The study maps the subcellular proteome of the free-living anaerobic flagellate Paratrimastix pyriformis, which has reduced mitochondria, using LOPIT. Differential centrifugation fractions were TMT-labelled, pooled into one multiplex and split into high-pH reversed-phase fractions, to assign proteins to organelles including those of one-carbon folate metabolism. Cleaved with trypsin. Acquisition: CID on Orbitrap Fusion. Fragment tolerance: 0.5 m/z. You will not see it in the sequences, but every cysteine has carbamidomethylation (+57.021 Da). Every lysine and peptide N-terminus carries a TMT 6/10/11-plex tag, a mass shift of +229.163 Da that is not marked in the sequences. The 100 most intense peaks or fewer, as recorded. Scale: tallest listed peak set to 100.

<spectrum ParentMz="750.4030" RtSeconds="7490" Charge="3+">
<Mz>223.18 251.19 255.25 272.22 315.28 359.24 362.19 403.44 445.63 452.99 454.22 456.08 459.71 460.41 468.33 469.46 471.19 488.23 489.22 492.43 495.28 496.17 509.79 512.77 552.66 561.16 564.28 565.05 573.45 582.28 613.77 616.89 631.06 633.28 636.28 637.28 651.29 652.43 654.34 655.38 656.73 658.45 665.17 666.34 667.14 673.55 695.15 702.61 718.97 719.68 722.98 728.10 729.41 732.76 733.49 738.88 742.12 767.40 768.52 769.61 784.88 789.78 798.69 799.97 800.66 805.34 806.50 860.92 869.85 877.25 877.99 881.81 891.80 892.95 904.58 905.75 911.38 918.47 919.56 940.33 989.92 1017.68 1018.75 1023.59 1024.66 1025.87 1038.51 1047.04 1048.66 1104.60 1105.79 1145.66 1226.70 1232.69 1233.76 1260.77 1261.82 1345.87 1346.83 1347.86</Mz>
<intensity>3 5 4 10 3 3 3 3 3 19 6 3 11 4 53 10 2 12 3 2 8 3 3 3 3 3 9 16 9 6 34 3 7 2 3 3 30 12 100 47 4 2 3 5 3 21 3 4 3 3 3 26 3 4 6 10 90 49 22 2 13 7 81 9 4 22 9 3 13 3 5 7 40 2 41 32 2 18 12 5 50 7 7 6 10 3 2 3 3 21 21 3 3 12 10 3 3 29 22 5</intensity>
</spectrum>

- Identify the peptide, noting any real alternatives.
  EEYPGLADQLHIWPVPR
Est. probability: 0.99

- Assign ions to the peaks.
  y2 = 272.22 | y4 = 468.33 | y5 = 654.34 | y6 = 767.40 | y7 = 904.58 | y7 2+ = 452.99 | y8 = 1017.68 | y9 = 1145.66 | y9 2+ = 573.45 | y10 = 1260.77 | y11 2+ = 666.34 | y12 2+ = 722.98 | y14 2+ = 799.97 | b1 = 359.24 | b2 = 488.23 | b3 = 651.29 | b5 = 805.34 | b6 = 918.47 | b6 2+ = 459.71 | b8 = 1104.60 | b9 = 1232.69 | b9 2+ = 616.89 | b10 2+ = 673.55 | b11 2+ = 742.12 | b12 2+ = 798.69 | b13 2+ = 891.80 | b15 2+ = 989.92 | b3-H2O = 633.28 | y4 M+1 = 469.46 | b2 M+1 = 489.22 | b3 M+1 = 652.43 | y5 M+1 = 655.38 | y6 M+1 = 768.52 | b5 M+1 = 806.50 | b6 M+1 = 919.56 | b9 M+1 = 1233.76

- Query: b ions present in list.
  b1, b2, b3, b5, b6, b8, b9, b10, b11, b12, b13 and b15.